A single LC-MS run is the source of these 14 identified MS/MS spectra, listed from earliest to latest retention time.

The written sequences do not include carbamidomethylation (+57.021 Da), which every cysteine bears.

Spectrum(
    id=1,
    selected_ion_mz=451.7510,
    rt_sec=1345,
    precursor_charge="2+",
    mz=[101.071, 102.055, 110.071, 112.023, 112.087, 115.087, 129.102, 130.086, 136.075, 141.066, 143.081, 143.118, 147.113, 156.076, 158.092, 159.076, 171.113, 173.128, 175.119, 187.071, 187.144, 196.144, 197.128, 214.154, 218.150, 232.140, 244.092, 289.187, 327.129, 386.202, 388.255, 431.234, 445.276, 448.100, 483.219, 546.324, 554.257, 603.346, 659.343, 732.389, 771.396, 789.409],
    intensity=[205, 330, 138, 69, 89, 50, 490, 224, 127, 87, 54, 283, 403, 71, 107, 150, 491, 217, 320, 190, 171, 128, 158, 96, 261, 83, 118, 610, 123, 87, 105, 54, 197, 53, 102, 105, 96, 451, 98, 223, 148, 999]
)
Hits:
- IGEGTGVAAK (confidence 99%)
Peak identities:
  147.11 y1
  218.15 y2
  289.19 y3
  388.26 y4
  445.28 y5
  546.32 y6
  603.35 y7
  732.39 y8
  789.41 y9
  171.11 b2
  129.10 y1-H2O
  130.09 y1-NH3
  771.40 y9-H2O
  386.20 y9-H2O^2
  143.12 a2
  115.09 int AA-CO
  141.07 int GT-H2O
  143.08 int AA
  159.08 int GT
  187.07 int GE
  244.09 int GEG
  102.06 imm. E

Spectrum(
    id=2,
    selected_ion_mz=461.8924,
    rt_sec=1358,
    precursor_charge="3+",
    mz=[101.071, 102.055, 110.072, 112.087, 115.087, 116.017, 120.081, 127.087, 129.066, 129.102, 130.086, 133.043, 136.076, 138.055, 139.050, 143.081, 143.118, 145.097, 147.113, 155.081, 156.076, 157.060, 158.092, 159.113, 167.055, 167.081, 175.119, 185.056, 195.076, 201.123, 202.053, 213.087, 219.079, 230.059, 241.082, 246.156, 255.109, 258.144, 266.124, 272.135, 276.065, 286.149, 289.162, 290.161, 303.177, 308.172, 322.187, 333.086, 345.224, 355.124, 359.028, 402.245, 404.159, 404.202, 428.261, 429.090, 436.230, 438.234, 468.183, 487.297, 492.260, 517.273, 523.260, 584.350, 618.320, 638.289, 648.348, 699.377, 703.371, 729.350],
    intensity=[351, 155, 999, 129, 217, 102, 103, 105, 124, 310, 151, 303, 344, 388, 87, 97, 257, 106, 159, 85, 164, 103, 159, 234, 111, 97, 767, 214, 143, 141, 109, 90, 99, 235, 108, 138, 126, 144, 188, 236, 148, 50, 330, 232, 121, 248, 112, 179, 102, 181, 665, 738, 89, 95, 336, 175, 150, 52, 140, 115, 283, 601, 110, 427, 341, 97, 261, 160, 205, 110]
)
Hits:
- GLHQSDQTDLNR (confidence 99%)
Peak identities:
  175.12 y1
  289.16 y2
  402.25 y3
  517.27 y4
  618.32 y5
  308.17 b3
  436.23 b4
  523.26 b5
  638.29 b6
  158.09 y1-NH3
  272.14 y2-NH3
  729.35 y6-NH3
  290.16 b3-H2O
  143.12 a2
  468.18 int HQSD
  101.07 imm. Q
  110.07 imm. H
  112.09 imm. R-NH3

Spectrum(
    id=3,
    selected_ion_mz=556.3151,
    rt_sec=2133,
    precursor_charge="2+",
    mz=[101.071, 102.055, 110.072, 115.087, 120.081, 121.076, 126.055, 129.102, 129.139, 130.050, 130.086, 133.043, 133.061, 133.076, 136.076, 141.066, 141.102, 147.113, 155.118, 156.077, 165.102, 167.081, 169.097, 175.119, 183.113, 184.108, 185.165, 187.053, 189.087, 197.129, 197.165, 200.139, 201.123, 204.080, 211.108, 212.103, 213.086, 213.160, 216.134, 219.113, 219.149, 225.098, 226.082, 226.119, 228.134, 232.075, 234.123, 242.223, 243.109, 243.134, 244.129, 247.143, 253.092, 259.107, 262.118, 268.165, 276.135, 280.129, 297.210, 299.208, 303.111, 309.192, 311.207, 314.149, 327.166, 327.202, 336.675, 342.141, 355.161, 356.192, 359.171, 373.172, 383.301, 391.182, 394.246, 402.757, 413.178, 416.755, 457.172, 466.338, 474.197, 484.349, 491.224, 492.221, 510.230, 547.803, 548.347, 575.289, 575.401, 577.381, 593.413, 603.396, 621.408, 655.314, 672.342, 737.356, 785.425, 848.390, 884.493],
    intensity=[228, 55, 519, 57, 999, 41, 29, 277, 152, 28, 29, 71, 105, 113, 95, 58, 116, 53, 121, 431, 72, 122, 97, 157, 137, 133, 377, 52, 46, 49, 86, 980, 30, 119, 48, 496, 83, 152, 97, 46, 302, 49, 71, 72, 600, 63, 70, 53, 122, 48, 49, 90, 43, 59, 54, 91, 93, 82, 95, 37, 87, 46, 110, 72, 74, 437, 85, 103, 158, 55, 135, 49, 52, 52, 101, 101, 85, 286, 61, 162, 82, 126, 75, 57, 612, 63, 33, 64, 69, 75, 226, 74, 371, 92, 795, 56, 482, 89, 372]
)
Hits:
- NLVLPNGQTR (confidence 99%)
Peak identities:
  175.12 y1
  575.29 y5
  672.34 y6
  336.68 y6^2
  785.43 y7
  884.49 y8
  228.13 b2
  327.20 b3
  655.31 y6-NH3
  211.11 b2-NH3
  309.19 b3-H2O
  200.14 a2
  299.21 a3
  547.80 prec-NH3^2
  101.07 imm. Q

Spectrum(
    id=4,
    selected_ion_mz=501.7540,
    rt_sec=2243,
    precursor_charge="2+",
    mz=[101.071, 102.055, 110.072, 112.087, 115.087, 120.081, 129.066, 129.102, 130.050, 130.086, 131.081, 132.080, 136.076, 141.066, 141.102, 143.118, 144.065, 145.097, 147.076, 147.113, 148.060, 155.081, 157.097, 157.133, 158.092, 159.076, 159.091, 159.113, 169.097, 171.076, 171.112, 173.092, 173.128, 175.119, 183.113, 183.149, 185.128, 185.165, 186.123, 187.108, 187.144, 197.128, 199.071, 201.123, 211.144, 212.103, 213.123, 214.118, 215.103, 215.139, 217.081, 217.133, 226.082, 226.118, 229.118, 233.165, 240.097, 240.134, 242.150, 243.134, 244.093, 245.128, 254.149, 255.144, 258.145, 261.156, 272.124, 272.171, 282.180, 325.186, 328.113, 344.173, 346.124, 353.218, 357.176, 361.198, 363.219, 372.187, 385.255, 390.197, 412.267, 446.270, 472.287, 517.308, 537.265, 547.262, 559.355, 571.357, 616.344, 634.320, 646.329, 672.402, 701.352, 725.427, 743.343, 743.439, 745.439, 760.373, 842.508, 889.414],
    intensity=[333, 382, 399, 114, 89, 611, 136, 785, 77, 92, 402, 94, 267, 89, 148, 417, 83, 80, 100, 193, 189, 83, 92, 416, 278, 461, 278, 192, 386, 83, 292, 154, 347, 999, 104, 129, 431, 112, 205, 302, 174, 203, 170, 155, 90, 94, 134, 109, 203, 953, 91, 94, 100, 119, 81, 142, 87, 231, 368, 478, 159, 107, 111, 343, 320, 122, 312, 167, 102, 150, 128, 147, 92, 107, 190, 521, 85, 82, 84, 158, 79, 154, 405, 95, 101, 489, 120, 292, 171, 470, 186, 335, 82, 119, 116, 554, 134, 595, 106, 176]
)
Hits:
- LENVGEWR (confidence 99%)
Peak identities:
  175.12 y1
  361.20 y2
  547.26 y4
  646.33 y5
  760.37 y6
  889.41 y7
  243.13 b2
  357.18 b3
  158.09 y1-NH3
  344.17 y2-NH3
  743.34 y6-NH3
  215.14 a2
  102.06 imm. E
  112.09 imm. R-NH3
  159.09 imm. W

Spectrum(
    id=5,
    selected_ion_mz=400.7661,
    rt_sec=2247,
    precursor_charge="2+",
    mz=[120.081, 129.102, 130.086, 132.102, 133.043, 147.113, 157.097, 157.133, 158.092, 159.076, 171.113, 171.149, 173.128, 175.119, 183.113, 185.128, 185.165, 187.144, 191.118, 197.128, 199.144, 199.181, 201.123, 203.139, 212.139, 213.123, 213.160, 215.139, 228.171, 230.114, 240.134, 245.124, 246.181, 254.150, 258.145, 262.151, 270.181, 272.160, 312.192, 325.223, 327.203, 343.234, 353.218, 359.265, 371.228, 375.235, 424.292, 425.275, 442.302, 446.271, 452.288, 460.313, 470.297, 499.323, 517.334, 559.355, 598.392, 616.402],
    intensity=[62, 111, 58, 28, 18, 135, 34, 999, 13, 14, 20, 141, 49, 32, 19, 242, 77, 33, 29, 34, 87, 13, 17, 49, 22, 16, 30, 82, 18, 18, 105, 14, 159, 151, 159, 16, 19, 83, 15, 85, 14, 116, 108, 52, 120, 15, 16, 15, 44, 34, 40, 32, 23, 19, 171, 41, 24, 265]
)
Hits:
- AIVGTLVK (confidence 99%)
Peak identities:
  147.11 y1
  246.18 y2
  359.27 y3
  460.31 y4
  517.33 y5
  616.40 y6
  185.13 b2
  129.10 y1-H2O
  130.09 y1-NH3
  228.17 y2-H2O
  442.30 y4-H2O
  499.32 y5-H2O
  598.39 y6-H2O
  157.13 a2
  157.10 int VG
  159.08 int GT
  185.17 int IV-CO
  187.14 int TL-CO
  197.13 int TL-H2O
  213.16 int IV
  215.14 int TL
  240.13 int VGT-H2O
  254.15 int GTL-H2O
  258.15 int VGT
  270.18 int IVG
  272.16 int GTL
  371.23 int IVGT

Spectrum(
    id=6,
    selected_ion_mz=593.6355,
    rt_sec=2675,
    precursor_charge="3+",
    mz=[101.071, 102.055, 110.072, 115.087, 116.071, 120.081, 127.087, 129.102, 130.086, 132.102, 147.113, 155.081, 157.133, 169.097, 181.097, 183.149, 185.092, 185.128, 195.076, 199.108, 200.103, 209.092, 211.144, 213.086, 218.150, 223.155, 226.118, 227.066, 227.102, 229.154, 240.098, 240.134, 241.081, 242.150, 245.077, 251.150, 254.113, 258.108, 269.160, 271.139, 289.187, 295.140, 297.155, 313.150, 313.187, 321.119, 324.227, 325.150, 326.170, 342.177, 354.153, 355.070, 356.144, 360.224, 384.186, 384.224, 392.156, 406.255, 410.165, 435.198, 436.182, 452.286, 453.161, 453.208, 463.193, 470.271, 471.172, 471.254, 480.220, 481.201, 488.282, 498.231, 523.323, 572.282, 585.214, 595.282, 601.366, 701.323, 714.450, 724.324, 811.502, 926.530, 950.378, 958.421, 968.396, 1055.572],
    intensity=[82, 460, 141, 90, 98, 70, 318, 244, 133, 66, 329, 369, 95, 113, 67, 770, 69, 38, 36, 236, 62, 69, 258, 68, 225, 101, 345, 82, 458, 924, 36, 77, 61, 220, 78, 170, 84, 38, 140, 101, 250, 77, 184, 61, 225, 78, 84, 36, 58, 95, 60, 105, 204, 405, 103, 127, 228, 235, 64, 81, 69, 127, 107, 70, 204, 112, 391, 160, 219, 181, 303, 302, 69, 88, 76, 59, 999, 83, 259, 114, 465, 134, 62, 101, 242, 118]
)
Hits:
- GPAASNPEEDPILQAAAK (confidence 99%)
Peak identities:
  147.11 y1
  218.15 y2
  289.19 y3
  360.22 y4
  488.28 y5
  601.37 y6
  714.45 y7
  811.50 y8
  406.26 y8^2
  926.53 y9
  1055.57 y10
  155.08 b2
  226.12 b3
  297.16 b4
  384.19 b5
  498.23 b6
  595.28 b7
  724.32 b8
  968.40 b10
  129.10 y1-H2O
  130.09 y1-NH3
  471.25 y5-NH3
  480.22 b6-H2O
  481.20 b6-NH3
  950.38 b10-H2O
  127.09 a2
  269.16 a4
  169.10 int PA
  183.15 int PI-CO
  185.09 int DP-CO
  199.11 int PE-CO
  200.10 int QA
  209.09 int PE-H2O
  211.14 int PI
  213.09 int DP
  227.07 int ED-H2O
  227.10 int PE
  240.13 int PAA
  242.15 int LQ
  245.08 int ED
  271.14 int QAA
  313.19 int LQA
  324.23 int PIL
  326.17 int DPI
  342.18 int QAAA
  356.14 int PEE
  384.22 int LQAA
  452.29 int PILQ
  471.17 int PEED
  523.32 int PILQA
  101.07 imm. Q
  102.06 imm. E

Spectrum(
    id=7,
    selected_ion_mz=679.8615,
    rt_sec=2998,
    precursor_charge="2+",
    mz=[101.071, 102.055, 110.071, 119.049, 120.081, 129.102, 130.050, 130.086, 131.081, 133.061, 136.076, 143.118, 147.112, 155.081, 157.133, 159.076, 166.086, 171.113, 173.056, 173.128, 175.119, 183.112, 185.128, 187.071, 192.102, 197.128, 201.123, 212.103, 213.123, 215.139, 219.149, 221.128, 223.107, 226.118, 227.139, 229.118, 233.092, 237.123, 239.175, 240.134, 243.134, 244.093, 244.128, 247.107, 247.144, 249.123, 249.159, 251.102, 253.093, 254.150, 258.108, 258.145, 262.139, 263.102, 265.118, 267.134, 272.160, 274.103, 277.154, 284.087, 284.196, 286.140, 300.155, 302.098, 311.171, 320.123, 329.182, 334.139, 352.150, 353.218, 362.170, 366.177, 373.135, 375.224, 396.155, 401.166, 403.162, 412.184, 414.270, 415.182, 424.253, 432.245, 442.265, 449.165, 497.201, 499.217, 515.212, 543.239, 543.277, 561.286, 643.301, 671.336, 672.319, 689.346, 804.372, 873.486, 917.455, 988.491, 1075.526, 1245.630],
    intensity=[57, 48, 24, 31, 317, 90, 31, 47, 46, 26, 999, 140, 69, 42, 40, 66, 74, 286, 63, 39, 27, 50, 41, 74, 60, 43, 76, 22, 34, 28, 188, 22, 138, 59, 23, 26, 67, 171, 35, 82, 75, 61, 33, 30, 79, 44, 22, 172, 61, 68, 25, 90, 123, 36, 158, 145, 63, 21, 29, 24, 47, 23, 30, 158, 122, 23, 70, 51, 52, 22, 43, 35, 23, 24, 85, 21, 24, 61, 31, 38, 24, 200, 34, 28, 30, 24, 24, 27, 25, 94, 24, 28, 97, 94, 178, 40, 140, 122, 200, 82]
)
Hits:
- IGLSALDQEGLDK (confidence 99%)
Peak identities:
  147.11 y1
  262.14 y2
  375.22 y3
  432.25 y4
  561.29 y5
  689.35 y6
  804.37 y7
  917.46 y8
  988.49 y9
  1075.53 y10
  1245.63 y12
  171.11 b2
  284.20 b3
  442.27 b5
  129.10 y1-H2O
  130.09 y1-NH3
  244.13 y2-H2O
  543.28 y5-H2O
  672.32 y6-NH3
  353.22 b4-H2O
  424.25 b5-H2O
  143.12 a2
  414.27 a5
  240.13 int GLS-H2O
  254.15 int LSA-H2O
  258.15 int GLS
  272.16 int LSA
  286.14 int GLD
  300.16 int ALD
  329.18 int GLSA
  373.14 int DQE
  415.18 int EGLD
  101.07 imm. Q
  102.06 imm. E

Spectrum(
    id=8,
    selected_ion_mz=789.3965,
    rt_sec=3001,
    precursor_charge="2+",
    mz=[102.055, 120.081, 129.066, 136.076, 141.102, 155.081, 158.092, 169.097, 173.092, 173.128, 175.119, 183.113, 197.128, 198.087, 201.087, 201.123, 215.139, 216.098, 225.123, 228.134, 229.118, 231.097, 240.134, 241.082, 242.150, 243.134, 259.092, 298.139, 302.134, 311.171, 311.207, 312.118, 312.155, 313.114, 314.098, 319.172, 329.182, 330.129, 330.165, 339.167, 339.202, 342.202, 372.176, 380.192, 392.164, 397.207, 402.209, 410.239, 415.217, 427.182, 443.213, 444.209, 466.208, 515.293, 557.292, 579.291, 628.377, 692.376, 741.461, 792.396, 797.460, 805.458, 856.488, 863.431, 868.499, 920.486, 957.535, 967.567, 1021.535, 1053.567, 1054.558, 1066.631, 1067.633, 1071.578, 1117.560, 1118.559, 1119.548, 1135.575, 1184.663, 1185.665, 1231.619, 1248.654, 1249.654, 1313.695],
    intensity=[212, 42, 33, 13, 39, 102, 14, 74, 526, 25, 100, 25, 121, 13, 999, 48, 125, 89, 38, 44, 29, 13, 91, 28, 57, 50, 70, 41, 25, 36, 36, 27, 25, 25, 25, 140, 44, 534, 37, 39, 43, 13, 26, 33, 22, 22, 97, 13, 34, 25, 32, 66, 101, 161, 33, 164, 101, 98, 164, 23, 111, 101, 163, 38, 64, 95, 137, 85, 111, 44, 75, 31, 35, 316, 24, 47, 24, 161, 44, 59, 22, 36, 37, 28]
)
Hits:
- AEEINTDLIIM[Oxidation]GSR (confidence 99%)
Peak identities:
  175.12 y1
  319.17 y3
  466.21 y4
  579.29 y5
  692.38 y6
  805.46 y7
  920.49 y8
  1021.54 y9
  1135.58 y10
  1248.65 y11
  201.09 b2
  330.13 b3
  443.21 b4
  158.09 y1-NH3
  402.21 y4-CH4SO
  515.29 y5-CH4SO
  628.38 y6-CH4SO
  741.46 y7-CH4SO
  856.49 y8-CH4SO
  957.54 y9-CH4SO
  1071.58 y10-CH4SO
  1117.56 y10-H2O
  1118.56 y10-NH3
  1184.66 y11-CH4SO
  312.12 b3-H2O
  173.09 a2
  302.13 a3
  415.22 a4
  198.09 int NT-H2O
  201.12 int DL-CO
  215.14 int EI-CO
  216.10 int NT
  225.12 int EI-H2O
  228.13 int IN
  229.12 int DL
  231.10 int EE-CO
  241.08 int EE-H2O
  243.13 int EI
  259.09 int EE
  311.17 int INT-H2O
  312.16 int TDL-H2O
  329.18 int INT
  330.17 int TDL
  342.20 int DLI
  372.18 int EEI
  444.21 int INTD
  102.06 imm. E
  1185.67 y11-CH4SO 13C
  1249.65 y11 13C

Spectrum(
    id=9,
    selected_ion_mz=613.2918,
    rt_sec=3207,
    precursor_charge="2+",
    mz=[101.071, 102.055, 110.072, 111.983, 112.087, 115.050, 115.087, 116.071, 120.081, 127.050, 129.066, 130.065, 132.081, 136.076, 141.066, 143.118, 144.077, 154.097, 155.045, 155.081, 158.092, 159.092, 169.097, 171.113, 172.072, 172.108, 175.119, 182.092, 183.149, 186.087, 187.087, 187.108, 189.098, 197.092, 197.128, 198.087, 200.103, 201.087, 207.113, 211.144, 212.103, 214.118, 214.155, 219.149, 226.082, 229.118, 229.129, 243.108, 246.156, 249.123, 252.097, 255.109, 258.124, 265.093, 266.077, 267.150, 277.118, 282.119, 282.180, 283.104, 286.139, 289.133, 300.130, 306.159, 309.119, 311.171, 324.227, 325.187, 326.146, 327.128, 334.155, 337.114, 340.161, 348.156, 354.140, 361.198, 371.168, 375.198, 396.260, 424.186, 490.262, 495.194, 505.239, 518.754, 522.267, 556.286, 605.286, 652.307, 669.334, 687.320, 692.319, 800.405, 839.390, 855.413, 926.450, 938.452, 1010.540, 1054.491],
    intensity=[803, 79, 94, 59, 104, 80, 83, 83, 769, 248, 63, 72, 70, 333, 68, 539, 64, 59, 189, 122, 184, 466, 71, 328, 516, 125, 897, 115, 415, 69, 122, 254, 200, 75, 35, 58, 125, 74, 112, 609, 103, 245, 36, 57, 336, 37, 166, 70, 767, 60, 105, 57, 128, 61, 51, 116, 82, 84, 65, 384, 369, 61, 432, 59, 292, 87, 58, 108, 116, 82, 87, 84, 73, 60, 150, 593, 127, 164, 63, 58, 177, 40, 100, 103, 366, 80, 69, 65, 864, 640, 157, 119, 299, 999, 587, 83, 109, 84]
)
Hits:
- GNQAWFFEAR (confidence 99%)
Peak identities:
  175.12 y1
  246.16 y2
  375.20 y3
  522.27 y4
  669.33 y5
  855.41 y6
  926.45 y7
  172.07 b2
  300.13 b3
  371.17 b4
  158.09 y1-NH3
  229.13 y2-NH3
  505.24 y4-NH3
  652.31 y5-NH3
  518.75 y8-H2O^2
  155.05 b2-NH3
  282.12 b3-H2O
  283.10 b3-NH3
  354.14 b4-NH3
  144.08 a2
  172.11 int QA-CO
  200.10 int QA
  201.09 int EA
  243.11 int NQ
  249.12 int FE-CO
  258.12 int AW
  277.12 int FE
  306.16 int WF-CO
  334.16 int WF
  348.16 int FEA
  424.19 int FFE
  101.07 imm. Q
  102.06 imm. E
  112.09 imm. R-NH3
  120.08 imm. F
  159.09 imm. W

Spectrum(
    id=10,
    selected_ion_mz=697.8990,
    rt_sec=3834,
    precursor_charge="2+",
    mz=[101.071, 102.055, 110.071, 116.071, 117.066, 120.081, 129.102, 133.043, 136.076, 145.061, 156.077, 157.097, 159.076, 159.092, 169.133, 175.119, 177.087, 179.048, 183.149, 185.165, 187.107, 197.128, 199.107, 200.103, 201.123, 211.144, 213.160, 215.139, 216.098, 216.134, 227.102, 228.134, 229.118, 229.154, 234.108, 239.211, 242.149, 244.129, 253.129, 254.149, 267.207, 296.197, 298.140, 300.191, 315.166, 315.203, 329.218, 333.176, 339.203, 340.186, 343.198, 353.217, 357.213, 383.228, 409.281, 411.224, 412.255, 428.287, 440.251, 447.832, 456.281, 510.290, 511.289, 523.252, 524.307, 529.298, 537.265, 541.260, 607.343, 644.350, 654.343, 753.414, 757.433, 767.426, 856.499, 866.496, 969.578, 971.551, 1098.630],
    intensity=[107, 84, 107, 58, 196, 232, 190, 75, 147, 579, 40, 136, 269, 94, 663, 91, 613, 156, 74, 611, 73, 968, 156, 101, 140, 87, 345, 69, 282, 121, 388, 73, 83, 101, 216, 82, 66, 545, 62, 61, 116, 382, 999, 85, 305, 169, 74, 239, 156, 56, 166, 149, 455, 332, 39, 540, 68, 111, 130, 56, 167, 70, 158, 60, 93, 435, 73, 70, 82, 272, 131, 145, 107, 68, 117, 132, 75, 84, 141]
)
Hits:
- IVSGVPEAIPVVGSA (confidence 99%)
Peak identities:
  177.09 y2
  234.11 y3
  333.18 y4
  529.30 y6
  213.16 b2
  300.19 b3
  357.21 b4
  456.28 b5
  753.41 b8
  866.50 b9
  159.08 y2-H2O
  216.10 y3-H2O
  315.17 y4-H2O
  511.29 y6-H2O
  339.20 b4-H2O
  185.17 a2
  329.22 a4
  428.29 a5
  244.13 int VSG
  254.15 int GVP
  296.20 int PVV
  298.14 int PEA
  343.20 int VSGV
  353.22 int PVVG
  409.28 int IPVV
  411.22 int PEAI
  440.25 int PVVGS
  607.34 int PEAIPV
  102.06 imm. E

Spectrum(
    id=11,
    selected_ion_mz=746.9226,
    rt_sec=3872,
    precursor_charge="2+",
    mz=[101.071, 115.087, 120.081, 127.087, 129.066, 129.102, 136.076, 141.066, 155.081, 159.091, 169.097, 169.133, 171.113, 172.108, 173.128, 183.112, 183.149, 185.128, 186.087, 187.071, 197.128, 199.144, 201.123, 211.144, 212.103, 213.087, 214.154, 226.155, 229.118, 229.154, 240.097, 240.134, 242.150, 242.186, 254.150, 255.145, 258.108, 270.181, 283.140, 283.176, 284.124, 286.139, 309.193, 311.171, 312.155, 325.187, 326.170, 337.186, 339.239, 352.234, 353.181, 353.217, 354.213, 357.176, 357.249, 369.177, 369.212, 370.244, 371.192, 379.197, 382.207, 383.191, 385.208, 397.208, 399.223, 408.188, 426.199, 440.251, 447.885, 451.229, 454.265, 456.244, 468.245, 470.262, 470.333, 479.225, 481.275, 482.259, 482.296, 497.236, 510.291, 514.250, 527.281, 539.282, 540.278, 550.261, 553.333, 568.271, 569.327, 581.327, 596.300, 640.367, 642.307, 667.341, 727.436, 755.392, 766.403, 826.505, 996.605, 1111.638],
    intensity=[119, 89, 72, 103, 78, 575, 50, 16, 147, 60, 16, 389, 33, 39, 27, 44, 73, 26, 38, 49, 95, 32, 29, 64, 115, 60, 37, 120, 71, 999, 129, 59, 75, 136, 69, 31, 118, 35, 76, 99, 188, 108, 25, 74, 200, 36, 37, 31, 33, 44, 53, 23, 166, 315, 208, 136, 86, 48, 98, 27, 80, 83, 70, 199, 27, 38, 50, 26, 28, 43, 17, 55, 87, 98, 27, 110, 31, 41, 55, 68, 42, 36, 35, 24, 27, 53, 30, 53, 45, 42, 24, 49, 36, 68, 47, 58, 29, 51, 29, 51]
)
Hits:
- AGGPVDAVVEQLKPL (confidence 99%)
Peak identities:
  229.15 y2
  357.25 y3
  470.33 y4
  727.44 y6
  826.51 y7
  996.61 y9
  1111.64 y10
  129.07 b2
  186.09 b3
  283.14 b4
  382.21 b5
  497.24 b6
  568.27 b7
  667.34 b8
  766.40 b9
  211.14 y2-H2O
  339.24 y3-H2O
  479.23 b6-H2O
  550.26 b7-H2O
  101.07 a2
  255.15 a4
  354.21 a5
  540.28 a7
  212.10 int GGP
  254.15 int GPV
  270.18 int AVV
  286.14 int VDA
  311.17 int GGPV
  312.16 int PVD
  353.18 int EQL-H2O
  357.18 int VEQ
  369.18 int GPVD
  370.24 int QLK
  371.19 int EQL
  383.19 int PVDA
  385.21 int VDAV
  399.22 int AVVE
  456.24 int VVEQ
  470.26 int VEQL
  482.26 int PVDAV
  581.33 int PVDAVV

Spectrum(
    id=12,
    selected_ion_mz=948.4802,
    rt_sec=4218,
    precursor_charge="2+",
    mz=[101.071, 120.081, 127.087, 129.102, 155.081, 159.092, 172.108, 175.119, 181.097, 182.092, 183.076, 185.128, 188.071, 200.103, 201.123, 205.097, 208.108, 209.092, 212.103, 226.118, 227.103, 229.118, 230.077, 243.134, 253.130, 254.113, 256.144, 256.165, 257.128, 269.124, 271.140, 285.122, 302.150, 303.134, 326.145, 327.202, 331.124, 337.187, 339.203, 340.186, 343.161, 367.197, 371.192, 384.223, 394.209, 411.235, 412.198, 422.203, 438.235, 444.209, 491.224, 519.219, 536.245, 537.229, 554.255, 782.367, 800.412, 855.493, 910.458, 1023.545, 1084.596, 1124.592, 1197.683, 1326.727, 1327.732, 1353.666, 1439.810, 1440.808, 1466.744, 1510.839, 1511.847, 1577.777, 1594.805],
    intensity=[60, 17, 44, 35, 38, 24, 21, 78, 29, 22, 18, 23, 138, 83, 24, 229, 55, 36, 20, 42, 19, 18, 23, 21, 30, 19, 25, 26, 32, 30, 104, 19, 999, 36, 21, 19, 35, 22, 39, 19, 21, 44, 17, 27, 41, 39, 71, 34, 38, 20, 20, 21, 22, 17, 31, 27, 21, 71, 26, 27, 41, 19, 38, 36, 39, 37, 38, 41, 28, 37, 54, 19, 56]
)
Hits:
- GPNGLDLDKLTNDIQPW (confidence 99%)
Peak identities:
  205.10 y1
  302.15 y2
  155.08 b2
  269.12 b3
  326.15 b4
  554.26 b6
  782.37 b8
  910.46 b9
  1023.55 b10
  1124.59 b11
  1353.67 b13
  1466.74 b14
  1594.81 b15
  412.20 y3-H2O
  422.20 b5-NH3
  536.25 b6-H2O
  537.23 b6-NH3
  1577.78 b15-NH3
  127.09 a2
  201.12 int LD-CO
  212.10 int PN
  226.12 int QP
  229.12 int LD
  230.08 int ND
  331.12 int TND
  339.20 int IQP
  343.16 int NDI
  444.21 int LTND
  101.07 imm. Q
  159.09 imm. W

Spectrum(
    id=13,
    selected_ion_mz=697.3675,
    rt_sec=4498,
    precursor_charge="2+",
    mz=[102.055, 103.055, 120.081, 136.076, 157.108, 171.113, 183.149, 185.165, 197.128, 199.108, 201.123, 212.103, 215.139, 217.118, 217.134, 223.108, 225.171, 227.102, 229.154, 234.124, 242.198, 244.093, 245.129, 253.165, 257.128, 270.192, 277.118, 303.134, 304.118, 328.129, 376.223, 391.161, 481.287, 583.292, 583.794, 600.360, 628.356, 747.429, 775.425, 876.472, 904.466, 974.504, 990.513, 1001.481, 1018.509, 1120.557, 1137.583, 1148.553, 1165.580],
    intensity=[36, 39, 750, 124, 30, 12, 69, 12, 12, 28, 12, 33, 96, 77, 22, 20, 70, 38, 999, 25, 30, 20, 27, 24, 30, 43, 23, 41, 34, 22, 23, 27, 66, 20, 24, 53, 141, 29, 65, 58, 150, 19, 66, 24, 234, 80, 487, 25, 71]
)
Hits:
- RLPNFFENFPI (confidence 99%)
Peak identities:
  229.15 y2
  376.22 y3
  270.19 b2
  481.29 b4
  628.36 b5
  775.43 b6
  904.47 b7
  1018.51 b8
  1165.58 b9
  583.29 b9^2
  253.17 b2-NH3
  1001.48 b8-NH3
  1148.55 b9-NH3
  242.20 a2
  600.36 a5
  747.43 a6
  876.47 a7
  990.51 a8
  1137.58 a9
  212.10 int PN
  217.13 int FP-CO
  244.09 int EN
  245.13 int FP
  277.12 int FE
  391.16 int FEN
  102.06 imm. E
  120.08 imm. F
  583.79 b9^2 13C

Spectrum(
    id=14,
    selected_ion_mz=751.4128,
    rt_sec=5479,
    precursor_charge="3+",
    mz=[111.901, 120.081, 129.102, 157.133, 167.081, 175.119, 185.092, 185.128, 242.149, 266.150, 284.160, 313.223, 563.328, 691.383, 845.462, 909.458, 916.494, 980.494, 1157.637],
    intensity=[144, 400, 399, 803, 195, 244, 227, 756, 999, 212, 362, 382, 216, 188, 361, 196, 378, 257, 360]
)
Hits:
- ALGVPSVFFLGAIAAM[Oxidation]QFIQR (confidence 90%)
Peak identities:
  175.12 y1
  563.33 y4
  691.38 y5
  909.46 y7
  980.49 y8
  185.13 b2
  242.15 b3
  845.46 y7-CH4SO
  916.49 y8-CH4SO
  1157.64 y11-CH4SO
  157.13 a2
  167.08 int PS-H2O
  185.09 int PS
  266.15 int VPS-H2O
  284.16 int VPS
  120.08 imm. F

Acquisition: The origin of the sample is Synechococcus elongatus PCC 7942 = FACHB-805. Sample conditions: strain: PCC 7942; material: isolated thylakoid membranes; genotype: wild type; medium: BG11; treatment: growth light (40 µmol photons m-2 s-1); time: 14 days. Digestion was done with trypsin. Instrument: Q Exactive.